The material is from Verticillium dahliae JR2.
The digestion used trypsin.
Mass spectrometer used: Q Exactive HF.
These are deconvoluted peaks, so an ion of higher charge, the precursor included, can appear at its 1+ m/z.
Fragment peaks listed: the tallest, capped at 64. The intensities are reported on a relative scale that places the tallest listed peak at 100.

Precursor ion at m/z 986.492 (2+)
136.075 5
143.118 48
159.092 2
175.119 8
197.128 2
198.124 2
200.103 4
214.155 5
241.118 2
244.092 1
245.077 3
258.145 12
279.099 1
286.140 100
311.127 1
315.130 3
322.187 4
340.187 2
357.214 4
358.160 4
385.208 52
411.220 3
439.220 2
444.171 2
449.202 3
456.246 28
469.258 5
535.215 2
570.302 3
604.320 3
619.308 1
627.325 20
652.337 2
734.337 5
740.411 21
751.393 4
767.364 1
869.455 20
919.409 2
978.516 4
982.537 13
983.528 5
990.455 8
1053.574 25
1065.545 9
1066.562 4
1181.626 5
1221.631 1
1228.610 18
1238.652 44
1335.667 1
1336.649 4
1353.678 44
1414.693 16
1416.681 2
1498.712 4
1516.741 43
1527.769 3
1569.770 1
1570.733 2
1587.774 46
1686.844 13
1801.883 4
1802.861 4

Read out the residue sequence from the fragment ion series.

Precursor at m/z 986.492 and 2+, hence neutral mass 1970.969 Da.

y ions read from the C-terminal end; the starting point is water plus a proton (19.018):
y1 175.119: +156.101 = R
y2 322.187: +147.068 = F
y3 469.258: +147.071 = F
y4 570.302: +101.044 = T
y5 627.325: +57.023 = G
y6 740.411: +113.086 = L/I
y7 869.455: +129.044 = E
y8 982.537: +113.082 = L/I
y9 1053.574: +71.037 = A
y10 1181.626: +128.052 = Q
y11 1238.652: +57.026 = G
y12 1353.678: +115.026 = D
y13 1516.741: +163.063 = Y
y14 1587.774: +71.033 = A
y15 1686.844: +99.070 = V
y16 1801.883: +115.039 = D
From the final y ion to the whole peptide (MH+): 170.09 = L/I with the terminal +57.02

Stepping through the b ions from the N-terminus, beginning from a proton (1.007):
b2 286.140: +285.133 = a gap that fits E + R, or V + W (order open)
b3 385.208: +99.068 = V
b4 456.246: +71.038 = A
b5 619.308: +163.062 = Y
b6 734.337: +115.029 = D
b8 919.409: +185.072 = a gap that fits A + N, or G + Q (order open)
b9 990.455: +71.046 = A

With a calculated mass of 1970.974 Da, [+57.0215]-LDVAYDGQALELGTFFR is the matched peptide. Caveat: nothing in these steps tells L from I.

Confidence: 85%
Explained peaks:
- 286.140: b2
- 385.208: b3
- 143.118: a1
- 1587.774: y14
- 1238.652: y11
- 1353.678: y12
- 1516.741: y13
- 456.246: b4
- 1053.574: y9
- 740.411: y6
- 627.325: y5
- 869.455: y7
- 982.537: y8
- 1686.844: y15
- 258.145: a2
- 990.455: b9
- 175.119: y1
- 136.075: imm Y
- 1181.626: y10
- 469.258: y3
- 734.337: b6
- 357.214: a3
- 1336.649: y12-17
- 322.187: y2
- 1801.883: y16
- 200.103: internal QA
- 449.202: internal DVAY
- 570.302: y4
- 919.409: b8
- 1335.667: y12-18
- 279.099: internal YD
- 619.308: b5
- 1221.631: y11-17
- 1569.770: y14-18